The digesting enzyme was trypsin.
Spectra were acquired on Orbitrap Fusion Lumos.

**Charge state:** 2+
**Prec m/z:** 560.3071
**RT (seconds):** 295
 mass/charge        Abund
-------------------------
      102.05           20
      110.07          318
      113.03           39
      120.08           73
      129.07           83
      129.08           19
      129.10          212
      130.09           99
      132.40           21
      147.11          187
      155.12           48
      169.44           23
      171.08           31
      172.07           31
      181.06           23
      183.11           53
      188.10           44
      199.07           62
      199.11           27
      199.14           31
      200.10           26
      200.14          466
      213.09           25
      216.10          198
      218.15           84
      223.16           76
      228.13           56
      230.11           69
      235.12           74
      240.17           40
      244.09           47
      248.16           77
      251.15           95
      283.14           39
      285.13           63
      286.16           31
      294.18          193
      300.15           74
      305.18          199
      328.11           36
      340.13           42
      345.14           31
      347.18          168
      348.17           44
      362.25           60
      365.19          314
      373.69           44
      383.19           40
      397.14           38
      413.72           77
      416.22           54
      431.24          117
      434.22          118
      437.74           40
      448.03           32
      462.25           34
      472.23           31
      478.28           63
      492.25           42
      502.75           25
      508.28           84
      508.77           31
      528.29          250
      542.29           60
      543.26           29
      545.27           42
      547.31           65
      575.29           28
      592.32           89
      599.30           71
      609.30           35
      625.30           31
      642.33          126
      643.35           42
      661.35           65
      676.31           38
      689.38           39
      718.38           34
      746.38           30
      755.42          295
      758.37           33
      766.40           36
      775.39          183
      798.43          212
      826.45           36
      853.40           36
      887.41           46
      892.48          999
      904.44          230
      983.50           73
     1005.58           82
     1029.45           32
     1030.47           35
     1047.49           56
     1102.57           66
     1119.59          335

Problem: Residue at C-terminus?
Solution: Lysine, written K.

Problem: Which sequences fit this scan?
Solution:
1. NIHINPHFK (almost certain, 99%)

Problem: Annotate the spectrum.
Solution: 110.07 [H immonium], 120.08 [F immonium], 129.10 [y1-H2O+], 130.09 [y1-NH3+], 147.11 [y1+], 200.14 [a2+], 223.16 [internal IH-CO], 228.13 [b2+], 235.12 [internal PH], 251.15 [internal IH], 285.13 [internal HF], 294.18 [y2+], 347.18 [b3-H2O+], 348.17 [b3-NH3+], 365.19 [b3+], 413.72 [b7++], 431.24 [y3+], 462.25 [internal HINP], 478.28 [b4+], 528.29 [y4+], 575.29 [b5-NH3+], 592.32 [b5+], 625.30 [y5-NH3+], 642.33 [y5+], 689.38 [b6+], 755.42 [y6+], 892.48 [y7+]

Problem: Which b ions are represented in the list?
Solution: b2, b3, b4, b5, b6 and b7.

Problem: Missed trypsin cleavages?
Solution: No, none.

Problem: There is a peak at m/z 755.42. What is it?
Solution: m/z 755.42, ion y6+, the last 6 residues (INPHFK), charge 1+.